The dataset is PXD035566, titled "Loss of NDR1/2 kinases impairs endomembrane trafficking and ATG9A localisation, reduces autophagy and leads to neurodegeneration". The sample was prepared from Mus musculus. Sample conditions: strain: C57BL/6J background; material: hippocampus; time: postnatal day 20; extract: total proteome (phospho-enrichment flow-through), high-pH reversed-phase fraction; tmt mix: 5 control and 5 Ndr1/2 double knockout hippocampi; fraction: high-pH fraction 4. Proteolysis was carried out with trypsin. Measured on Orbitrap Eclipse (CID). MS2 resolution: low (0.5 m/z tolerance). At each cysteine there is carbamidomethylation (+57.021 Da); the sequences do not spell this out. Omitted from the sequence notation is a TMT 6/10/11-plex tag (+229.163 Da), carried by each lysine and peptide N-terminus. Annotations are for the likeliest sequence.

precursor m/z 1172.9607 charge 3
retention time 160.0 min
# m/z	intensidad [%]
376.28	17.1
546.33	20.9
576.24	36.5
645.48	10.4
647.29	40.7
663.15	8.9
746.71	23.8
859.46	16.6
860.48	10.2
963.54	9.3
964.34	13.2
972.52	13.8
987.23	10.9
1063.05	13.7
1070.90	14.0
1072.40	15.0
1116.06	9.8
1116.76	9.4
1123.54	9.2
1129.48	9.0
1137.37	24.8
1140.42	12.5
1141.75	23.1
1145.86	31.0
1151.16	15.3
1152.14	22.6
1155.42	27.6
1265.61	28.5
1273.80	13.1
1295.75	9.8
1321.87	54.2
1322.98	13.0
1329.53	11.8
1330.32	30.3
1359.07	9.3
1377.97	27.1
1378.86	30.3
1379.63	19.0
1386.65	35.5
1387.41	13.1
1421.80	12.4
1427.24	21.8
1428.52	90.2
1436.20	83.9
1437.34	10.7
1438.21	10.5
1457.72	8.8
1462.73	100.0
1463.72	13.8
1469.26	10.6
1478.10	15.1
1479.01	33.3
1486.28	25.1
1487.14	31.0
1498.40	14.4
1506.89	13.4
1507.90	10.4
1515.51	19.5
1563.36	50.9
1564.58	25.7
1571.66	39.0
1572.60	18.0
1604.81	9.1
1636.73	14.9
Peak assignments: 376.28 [y1 +K], 546.33 [y3 +GI], 647.29 [y4 +T], 859.46 [y6 +LV], 972.52 [y7 +I], 1457.72 [y11], 1506.89 [y25++], 576.24 [b3 +QFA], 1123.54 [b8], 987.23 [b15++], 1329.53 [b21++], 1386.65 [b22++ +L], 1436.20 [b23++ +V], 1486.28 [b24++ +T], 1571.66 [b26++ +GI], 860.48 [y6 iso1]
Candidate sequences:
  QFAPIHAEAPEFIEM(diox)SVEQEILVTGIK, 0.35
  another sequence or form, 0.65
Measured neutral mass: 3515.860 Da